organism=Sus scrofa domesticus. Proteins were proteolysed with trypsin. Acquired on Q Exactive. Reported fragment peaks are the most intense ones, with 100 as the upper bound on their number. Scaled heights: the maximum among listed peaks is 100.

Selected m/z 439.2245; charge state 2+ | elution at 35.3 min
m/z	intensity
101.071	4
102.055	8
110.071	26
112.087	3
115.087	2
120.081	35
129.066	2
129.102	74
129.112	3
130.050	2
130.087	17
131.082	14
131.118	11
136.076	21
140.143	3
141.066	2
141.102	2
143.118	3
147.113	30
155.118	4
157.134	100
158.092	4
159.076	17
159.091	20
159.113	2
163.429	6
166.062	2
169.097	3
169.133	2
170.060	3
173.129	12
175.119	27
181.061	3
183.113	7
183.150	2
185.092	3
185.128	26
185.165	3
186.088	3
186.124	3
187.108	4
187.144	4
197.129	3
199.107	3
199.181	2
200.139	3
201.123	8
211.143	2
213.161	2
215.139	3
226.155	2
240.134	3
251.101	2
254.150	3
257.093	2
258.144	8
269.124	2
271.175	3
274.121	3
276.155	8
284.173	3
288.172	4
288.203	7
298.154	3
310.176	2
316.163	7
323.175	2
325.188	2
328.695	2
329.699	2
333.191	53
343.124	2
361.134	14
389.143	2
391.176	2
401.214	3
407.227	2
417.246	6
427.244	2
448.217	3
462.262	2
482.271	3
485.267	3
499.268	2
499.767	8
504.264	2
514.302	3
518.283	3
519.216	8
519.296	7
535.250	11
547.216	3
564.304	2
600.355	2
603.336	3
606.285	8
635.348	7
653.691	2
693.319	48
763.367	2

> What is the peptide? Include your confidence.
ALSASDWK
How sure: confident

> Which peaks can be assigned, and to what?
129.102,y1-H2O+
130.087,y1-NH3+
147.113,y1+
157.134,a2+
159.091,W immonium
185.128,b2+
254.150,b3-H2O+
316.163,y2-NH3+
325.188,b4-H2O+
333.191,y2+
361.134,int SASD
389.143,int SDW
448.217,y3+
535.250,y4+
606.285,y5+
693.319,y6+

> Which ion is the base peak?
m/z 157.134: a2+, the first 2 residues (AL), charge 1+, minus CO.

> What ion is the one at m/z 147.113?
The signal at m/z 147.113 corresponds to y1+, namely the last residue (K), charge 1+.

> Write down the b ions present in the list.
b2.